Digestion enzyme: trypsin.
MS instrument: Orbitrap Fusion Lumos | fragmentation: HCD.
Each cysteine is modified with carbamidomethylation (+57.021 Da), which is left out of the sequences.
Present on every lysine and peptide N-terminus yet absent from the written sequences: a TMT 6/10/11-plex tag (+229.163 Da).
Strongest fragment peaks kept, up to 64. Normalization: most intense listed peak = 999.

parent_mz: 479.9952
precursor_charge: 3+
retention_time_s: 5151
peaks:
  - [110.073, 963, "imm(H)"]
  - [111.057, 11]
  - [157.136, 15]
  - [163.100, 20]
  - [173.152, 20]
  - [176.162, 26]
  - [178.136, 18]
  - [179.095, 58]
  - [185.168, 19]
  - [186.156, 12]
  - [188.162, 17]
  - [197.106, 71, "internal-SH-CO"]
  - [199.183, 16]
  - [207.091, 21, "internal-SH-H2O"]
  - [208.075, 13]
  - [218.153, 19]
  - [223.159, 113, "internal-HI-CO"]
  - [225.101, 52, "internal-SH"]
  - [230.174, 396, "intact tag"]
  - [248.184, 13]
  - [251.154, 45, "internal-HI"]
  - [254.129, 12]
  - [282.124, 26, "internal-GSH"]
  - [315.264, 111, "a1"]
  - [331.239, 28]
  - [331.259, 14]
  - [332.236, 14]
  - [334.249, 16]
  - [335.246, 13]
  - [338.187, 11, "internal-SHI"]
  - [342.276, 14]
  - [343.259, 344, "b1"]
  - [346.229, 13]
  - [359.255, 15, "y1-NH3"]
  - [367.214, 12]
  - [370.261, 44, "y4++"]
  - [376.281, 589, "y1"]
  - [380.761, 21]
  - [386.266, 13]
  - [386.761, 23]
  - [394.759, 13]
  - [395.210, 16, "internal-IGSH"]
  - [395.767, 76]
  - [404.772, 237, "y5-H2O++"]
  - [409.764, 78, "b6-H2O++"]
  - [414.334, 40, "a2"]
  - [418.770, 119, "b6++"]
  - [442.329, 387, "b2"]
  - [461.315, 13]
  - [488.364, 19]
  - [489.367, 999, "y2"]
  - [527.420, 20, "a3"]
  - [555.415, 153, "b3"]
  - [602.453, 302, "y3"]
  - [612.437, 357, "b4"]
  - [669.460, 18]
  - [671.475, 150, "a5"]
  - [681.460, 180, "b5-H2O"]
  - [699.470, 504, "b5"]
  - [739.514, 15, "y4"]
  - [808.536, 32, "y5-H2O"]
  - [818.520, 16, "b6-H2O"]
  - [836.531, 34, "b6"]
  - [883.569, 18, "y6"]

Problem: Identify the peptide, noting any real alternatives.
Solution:
- IVIGSHILK (99%)

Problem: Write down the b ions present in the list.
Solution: b1, b2, b3, b4, b5 and b6.